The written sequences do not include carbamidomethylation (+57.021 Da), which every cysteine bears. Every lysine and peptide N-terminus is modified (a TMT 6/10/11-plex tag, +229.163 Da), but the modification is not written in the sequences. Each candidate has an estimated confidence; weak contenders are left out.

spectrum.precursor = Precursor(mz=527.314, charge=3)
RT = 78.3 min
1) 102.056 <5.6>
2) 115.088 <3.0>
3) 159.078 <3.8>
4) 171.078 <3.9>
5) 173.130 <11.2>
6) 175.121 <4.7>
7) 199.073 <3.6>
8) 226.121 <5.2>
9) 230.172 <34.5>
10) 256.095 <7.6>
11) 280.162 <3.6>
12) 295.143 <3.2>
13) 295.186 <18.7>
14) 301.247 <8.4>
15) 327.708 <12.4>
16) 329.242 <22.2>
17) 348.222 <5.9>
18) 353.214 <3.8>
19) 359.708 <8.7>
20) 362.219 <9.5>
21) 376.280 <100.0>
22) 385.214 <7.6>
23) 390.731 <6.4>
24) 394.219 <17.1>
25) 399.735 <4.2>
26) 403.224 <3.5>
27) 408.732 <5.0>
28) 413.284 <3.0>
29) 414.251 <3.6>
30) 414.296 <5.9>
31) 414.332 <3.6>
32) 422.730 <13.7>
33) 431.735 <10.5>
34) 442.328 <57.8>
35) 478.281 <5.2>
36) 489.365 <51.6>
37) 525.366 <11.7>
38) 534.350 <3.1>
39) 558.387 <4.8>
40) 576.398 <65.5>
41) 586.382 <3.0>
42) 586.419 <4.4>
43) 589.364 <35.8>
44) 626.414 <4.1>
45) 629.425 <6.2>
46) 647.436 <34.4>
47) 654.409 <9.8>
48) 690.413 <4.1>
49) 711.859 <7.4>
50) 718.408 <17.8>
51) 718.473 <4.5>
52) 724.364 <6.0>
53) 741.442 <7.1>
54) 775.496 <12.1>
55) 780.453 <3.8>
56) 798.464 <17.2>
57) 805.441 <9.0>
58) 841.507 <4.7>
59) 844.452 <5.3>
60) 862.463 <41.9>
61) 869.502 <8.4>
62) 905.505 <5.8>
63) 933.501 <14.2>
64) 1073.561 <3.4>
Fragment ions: y1 +K (376.280), y2 +L (489.365), y3 +S (576.398), y4 +A (647.436), y5 +A (718.473), y6 +G (775.496), b1 +V (329.242), b2 +L (442.328), b3 +M(ox) (589.364), b4 +E (718.408), b5 +S (805.441), b6 +G (862.463), b7 +A (933.501), y3-18 (558.387), y4-18 (629.425), b3-64 (525.366), b4-64 (654.409), b5-64 (741.442), b6-64 (798.464), b6-18 (844.452), b7-64 (869.502), b9-18 (1073.561), a1 (301.247), a2 (414.332), a4 (690.413), a7 (905.505), int(AS) (159.078), immonium E (102.056), cleaved tag (230.172)
Interpretation: VLM(ox)ESGAASLK
Confidence: 0.99
Modifications: oxidation on M3 | Formula: C63[13C]8H124N14[15N]2O21S | Calculated mass: 1578.9057 Da | Intensity explained: 73% | Bonds covered: 10 of 10 | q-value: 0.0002 | Source protein: Efflux transporter, RND family, MFP subunit (Dhaf_1550, B8FP75) | Residues whose order the peaks leave open: none

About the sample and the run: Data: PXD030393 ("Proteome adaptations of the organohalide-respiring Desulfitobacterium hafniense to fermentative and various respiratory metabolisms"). Species: Desulfitobacterium hafniense DCB-2. The sample: strain: DCB-2; material: cells; extract: OFF-Gel peptide fraction; fraction: 07. The proteins underwent trypsin digestion. Instrument = Orbitrap Fusion Lumos; fragmentation = HCD.